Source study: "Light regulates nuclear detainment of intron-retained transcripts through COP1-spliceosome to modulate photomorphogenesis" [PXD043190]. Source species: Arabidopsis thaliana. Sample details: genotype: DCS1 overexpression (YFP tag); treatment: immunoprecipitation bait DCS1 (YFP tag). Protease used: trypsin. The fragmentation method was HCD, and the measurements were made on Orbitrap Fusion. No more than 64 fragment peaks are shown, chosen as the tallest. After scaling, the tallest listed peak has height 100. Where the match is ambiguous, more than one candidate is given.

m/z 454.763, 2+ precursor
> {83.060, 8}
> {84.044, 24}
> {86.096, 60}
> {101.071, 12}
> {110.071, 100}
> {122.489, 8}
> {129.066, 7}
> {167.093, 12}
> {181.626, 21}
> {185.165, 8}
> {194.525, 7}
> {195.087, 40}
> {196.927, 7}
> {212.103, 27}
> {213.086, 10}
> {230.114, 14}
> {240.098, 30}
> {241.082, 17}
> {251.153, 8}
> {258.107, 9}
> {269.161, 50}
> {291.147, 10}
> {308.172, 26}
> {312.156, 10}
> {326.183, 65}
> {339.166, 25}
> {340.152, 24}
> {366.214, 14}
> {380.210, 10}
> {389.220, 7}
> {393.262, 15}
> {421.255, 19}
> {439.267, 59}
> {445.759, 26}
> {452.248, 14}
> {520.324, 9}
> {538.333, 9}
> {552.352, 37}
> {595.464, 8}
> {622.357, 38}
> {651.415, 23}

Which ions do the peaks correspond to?
y2 269.161, y3 326.183, y4 439.267, y5 552.352, y6 651.415, b2 258.107, b7^2 389.220, y2-H2O 251.153, y3-H2O 308.172, y4-H2O 421.255, b2-H2O 240.098, b2-NH3 241.082, b3-H2O 339.166, b3-NH3 340.152, b4-H2O 452.248, b6-H2O 622.357, b7-H2O^2 380.210, a1 101.071, a2 230.114, precursor-H2O^2 445.759, internal-GH-CO 167.093, internal-GH 195.087, Imm-E-H2O 84.044, Imm-L/I 86.096, Imm-H 110.071

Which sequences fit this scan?
QEVLLGHL
ID confidence: firm, 99%

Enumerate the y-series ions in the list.
y2, y3, y4, y5 and y6.

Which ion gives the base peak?
The ion at m/z 110.071 is Imm-H, corresponding to the immonium ion of histidine.